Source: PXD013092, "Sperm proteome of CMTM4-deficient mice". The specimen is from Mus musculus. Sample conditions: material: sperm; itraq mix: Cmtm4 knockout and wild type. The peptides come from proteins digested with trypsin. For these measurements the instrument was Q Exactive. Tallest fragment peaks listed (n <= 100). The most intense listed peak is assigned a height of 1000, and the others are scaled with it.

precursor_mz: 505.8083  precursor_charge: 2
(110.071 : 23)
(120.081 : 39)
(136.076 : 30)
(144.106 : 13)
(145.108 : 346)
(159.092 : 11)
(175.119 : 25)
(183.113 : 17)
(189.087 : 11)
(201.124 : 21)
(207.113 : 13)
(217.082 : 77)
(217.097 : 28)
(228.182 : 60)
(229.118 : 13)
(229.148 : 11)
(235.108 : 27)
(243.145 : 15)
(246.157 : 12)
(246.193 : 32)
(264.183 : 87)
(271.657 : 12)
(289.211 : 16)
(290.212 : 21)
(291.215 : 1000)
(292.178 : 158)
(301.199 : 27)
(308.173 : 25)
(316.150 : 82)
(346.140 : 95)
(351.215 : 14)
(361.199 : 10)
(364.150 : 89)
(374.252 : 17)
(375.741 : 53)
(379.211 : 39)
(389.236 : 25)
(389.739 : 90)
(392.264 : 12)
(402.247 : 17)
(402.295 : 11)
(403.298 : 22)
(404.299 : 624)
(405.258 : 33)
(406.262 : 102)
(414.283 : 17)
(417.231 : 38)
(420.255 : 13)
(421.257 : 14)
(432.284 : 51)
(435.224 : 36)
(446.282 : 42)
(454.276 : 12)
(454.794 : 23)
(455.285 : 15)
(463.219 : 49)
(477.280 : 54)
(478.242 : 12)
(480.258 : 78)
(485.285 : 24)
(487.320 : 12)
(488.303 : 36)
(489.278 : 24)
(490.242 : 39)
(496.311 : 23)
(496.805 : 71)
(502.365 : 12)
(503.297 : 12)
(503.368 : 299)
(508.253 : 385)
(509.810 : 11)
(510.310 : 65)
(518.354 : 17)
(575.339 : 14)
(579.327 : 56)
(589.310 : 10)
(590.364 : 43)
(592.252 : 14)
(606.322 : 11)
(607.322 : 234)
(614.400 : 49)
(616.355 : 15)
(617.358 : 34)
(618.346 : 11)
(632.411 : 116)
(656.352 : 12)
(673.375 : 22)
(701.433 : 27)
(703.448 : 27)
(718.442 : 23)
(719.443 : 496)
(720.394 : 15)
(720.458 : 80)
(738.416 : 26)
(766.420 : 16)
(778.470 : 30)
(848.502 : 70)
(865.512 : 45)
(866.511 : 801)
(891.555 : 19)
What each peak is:
- 110.071: Imm-H
- 145.108: whole tag
- 201.124: EV-28 internal
- 229.118: EV internal
- 291.215: y1
- 351.215: a3
- 361.199: b3-18
- 379.211: b3
- 404.299: y2
- 455.285: IEVL internal
- 480.258: a4
- 490.242: b4-18
- 496.805: precursor-18^2
- 503.368: y3
- 508.253: b4
- 579.327: a5
- 589.310: b5-18
- 607.322: b5
- 614.400: y4-18
- 632.411: y4
Candidate peptides:
* QHIEVLK[iTRAQ4plex], 80%
* something unlisted, 20%
Precursor neutral mass: 1009.602 Da